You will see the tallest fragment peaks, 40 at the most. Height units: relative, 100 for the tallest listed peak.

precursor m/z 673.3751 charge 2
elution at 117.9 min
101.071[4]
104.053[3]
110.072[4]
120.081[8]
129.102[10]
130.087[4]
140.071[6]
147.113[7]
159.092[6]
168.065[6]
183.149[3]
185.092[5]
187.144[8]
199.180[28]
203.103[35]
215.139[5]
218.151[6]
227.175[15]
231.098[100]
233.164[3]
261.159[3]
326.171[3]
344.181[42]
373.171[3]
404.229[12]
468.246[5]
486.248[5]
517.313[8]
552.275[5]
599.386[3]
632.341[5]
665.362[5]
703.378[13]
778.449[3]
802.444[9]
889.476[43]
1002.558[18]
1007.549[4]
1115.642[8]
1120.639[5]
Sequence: TELISVADLWAK, very strong, 99%
PTMs: none; Molecular formula: C62H100N14O19; Bonds covered: 10 of 11; Precursor neutral mass: 1344.736 Da; Order not shown by the fragments: T1-E2
Ions assigned:
101.071[4] = none
104.053[3] = none
110.072[4] = none
120.081[8] = none
129.102[10] = y1-H2O
130.087[4] = y1-NH3
140.071[6] = none
147.113[7] = y1
159.092[6] = immonium W
168.065[6] = none
183.149[3] = none
185.092[5] = none
187.144[8] = none
199.180[28] = internal LI-CO
203.103[35] = a2
215.139[5] = none
218.151[6] = y2
227.175[15] = internal LI
231.098[100] = b2
233.164[3] = none
261.159[3] = none
326.171[3] = b3-H2O
344.181[42] = b3
373.171[3] = internal SVAD
404.229[12] = y3
468.246[5] = none
486.248[5] = none
517.313[8] = y4
552.275[5] = none
599.386[3] = none
632.341[5] = y5
665.362[5] = none
703.378[13] = y6
778.449[3] = none
802.444[9] = y7
889.476[43] = y8
1002.558[18] = y9
1007.549[4] = none
1115.642[8] = y10
1120.639[5] = none

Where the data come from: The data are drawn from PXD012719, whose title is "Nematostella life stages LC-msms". Species sampled: Nematostella vectensis. The sample was digested using trypsin. The mass spectrometer used was Q Exactive, with HCD as the fragmentation method.